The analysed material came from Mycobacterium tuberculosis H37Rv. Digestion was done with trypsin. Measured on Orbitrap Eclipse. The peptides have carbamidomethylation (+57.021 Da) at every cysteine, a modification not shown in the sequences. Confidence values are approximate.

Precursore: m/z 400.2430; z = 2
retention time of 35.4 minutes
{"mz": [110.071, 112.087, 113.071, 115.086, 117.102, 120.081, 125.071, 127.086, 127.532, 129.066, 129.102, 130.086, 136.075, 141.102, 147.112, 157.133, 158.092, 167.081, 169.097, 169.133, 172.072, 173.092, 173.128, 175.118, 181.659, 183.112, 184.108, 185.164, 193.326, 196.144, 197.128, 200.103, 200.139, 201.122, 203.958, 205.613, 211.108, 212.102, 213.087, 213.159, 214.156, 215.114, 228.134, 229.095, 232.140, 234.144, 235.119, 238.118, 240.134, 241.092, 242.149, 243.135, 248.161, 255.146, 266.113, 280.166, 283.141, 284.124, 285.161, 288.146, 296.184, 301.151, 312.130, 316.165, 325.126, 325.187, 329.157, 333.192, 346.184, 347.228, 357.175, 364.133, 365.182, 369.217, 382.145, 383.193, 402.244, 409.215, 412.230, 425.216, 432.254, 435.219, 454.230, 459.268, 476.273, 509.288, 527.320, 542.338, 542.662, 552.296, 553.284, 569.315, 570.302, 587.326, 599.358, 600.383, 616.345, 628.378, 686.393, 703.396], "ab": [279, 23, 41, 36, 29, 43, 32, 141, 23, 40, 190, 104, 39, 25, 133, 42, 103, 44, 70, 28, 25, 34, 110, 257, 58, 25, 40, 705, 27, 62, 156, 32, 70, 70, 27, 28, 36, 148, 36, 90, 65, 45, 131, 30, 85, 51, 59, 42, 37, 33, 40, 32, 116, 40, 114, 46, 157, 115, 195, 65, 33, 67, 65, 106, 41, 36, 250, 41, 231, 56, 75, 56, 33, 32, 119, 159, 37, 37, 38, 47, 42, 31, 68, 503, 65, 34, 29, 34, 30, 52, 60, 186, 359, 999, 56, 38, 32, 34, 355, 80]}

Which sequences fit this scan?
1. IVQINGR (almost certain, 99%)

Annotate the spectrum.
112.09 -> imm R-NH3; 158.09 -> y1-NH3; 172.07 -> NG internal; 175.12 -> y1; 185.16 -> a2; 200.14 -> VQ-CO internal; 213.16 -> b2; 214.16 -> QI-CO internal; 215.11 -> y2-NH3; 228.13 -> VQ internal; 232.14 -> y2; 242.15 -> QI internal; 329.16 -> y3-NH3; 346.18 -> y3; 459.27 -> y4; 570.30 -> y5-NH3; 587.33 -> y5; 686.39 -> y6

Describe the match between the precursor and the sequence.
A theoretical m/z of 400.2429 puts the error at +0.3 ppm.